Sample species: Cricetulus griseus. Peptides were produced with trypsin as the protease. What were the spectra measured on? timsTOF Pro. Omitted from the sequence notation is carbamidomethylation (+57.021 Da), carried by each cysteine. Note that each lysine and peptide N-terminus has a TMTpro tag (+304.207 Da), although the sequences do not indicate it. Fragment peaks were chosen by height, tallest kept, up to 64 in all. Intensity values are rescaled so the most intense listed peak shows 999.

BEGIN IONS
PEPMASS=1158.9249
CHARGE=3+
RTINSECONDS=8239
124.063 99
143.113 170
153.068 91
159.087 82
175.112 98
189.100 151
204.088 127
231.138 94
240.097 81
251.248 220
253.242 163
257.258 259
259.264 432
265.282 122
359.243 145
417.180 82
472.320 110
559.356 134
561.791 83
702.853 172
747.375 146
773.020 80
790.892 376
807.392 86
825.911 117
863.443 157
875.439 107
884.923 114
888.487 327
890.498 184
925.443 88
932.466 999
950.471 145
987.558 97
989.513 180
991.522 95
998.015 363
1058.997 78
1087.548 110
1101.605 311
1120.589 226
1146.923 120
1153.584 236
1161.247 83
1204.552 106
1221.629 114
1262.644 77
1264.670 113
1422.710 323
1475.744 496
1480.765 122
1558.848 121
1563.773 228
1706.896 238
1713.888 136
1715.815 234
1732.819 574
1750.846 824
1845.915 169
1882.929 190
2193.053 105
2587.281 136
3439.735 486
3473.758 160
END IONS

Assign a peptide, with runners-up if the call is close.
QTAEESGITNSASSTLLSEYNVTNNSIALR - 99%

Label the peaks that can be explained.
ion	m/z
y3	359.243
y4	472.320
y5	559.356
y8	888.487
y9	987.558
y10	1101.605
y11	1264.670
y13	1480.765
y15	1706.896
y18^2+	991.522
b5	863.443
b6	950.471
b8	1120.589
b9	1221.629
b11	1422.710
b22	2587.281
b6-H2O	932.466
b12-H2O	1475.744
b13-NH3	1563.773
b15-H2O	1750.846
b19-H2O	2193.053

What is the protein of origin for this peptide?
Cell division cycle 5-like protein (Cdc5l, A0A9J7EZX4), residues 322 to 351 (not unique: other genes encoding it, 2).

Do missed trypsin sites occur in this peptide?
Zero missed sites.